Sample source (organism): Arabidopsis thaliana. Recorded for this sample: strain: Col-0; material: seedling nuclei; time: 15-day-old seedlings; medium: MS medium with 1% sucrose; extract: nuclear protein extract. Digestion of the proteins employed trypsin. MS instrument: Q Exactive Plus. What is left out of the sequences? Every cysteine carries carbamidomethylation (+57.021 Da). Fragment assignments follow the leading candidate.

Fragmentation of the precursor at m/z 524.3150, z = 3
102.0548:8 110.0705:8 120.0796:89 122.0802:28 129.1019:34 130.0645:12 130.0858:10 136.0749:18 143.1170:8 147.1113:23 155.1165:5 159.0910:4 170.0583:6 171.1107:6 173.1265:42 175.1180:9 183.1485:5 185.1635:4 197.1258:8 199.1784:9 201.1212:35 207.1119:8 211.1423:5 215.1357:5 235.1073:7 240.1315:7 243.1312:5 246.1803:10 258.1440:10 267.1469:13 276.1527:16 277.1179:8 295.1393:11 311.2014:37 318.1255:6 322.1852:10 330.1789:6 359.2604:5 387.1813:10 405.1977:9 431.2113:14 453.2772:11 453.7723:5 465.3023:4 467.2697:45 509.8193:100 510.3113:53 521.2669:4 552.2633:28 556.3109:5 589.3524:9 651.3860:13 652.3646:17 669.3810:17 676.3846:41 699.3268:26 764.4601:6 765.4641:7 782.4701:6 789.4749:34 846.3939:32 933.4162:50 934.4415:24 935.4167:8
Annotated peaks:
147.1113,y1
246.1803,y2
359.2604,y3
589.3524,y5
676.3846,y6
789.4749,y7
556.3109,b5
669.3810,b6
782.4701,b7
129.1019,y1-H2O
130.0858,y1-NH3
330.1789,y6-NH3(2+)
240.1315,b2-NH3
120.0796,b2-H2O(2+)
651.3860,b6-H2O
652.3646,b6-NH3
764.4601,b7-H2O
765.4641,b7-NH3
318.1255,int. STE
431.2113,int. LSTE
102.0548,imm(E)
Putative peptide: QKGIELILSTEIVK
Chance of being right: 90%
Chemical formula: C71H127N17O22
Calculated mass: 1569.9342 Da
Mass error: -7.0 ppm
Intensity explained: 33%
Bond coverage: 8 of 13
Further peaks fit a co-eluting peptide: ISFFFEEK, charge 2, m/z 523.76; its peaks: b2 201.1212, y2 276.1527, y3 405.1977, y4 552.2633, y5 699.3268, y6 846.3939